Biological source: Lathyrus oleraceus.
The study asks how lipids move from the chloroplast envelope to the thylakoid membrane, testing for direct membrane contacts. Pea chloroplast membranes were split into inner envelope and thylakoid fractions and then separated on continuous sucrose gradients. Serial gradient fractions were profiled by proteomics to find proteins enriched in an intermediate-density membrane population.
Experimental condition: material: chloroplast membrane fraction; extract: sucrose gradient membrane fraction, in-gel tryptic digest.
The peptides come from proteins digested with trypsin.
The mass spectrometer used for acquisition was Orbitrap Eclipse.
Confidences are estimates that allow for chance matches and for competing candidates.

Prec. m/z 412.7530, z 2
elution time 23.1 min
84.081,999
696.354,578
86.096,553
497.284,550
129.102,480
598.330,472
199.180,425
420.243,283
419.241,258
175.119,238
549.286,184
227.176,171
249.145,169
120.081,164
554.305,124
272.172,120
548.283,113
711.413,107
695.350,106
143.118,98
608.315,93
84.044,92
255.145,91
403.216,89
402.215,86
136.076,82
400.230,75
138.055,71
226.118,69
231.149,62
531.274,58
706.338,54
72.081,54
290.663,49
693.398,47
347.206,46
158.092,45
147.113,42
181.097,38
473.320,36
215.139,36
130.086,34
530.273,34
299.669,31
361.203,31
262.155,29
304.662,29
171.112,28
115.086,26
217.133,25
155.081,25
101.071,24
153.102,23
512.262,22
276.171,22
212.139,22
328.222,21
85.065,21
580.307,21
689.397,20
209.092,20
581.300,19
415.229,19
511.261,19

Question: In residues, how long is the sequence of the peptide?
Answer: A total of 7 residues.

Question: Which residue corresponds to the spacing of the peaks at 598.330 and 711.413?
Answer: Taking the difference yields 113.083, in agreement with leucine or isoleucine (L/I), residue mass 113.084.

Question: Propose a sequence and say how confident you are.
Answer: LLTPQPR (secure, 99%)

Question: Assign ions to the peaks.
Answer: 84.044 -> imm(Q-NH3), 86.096 -> imm(L/I), 101.071 -> imm(Q), 158.092 -> y1-NH3, 175.119 -> y1, 199.180 -> a2, 215.139 -> internal LT, 226.118 -> internal PQ, 227.176 -> b2, 249.145 -> y4²⁺, 255.145 -> y2-NH3, 272.172 -> y2, 290.663 -> y5-H2O²⁺, 299.669 -> y5²⁺, 328.222 -> b3, 347.206 -> y6-H2O²⁺, 400.230 -> y3, 497.284 -> y4, 581.300 -> y5-NH3, 598.330 -> y5, 693.398 -> y6-H2O, 711.413 -> y6

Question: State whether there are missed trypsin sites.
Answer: None.

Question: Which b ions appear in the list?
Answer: b2 and b3.

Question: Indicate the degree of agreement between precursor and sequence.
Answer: Referenced to the computed m/z of 412.7531, the error is -0.2 ppm.

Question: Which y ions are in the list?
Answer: y1, y2, y3, y4, y5 and y6.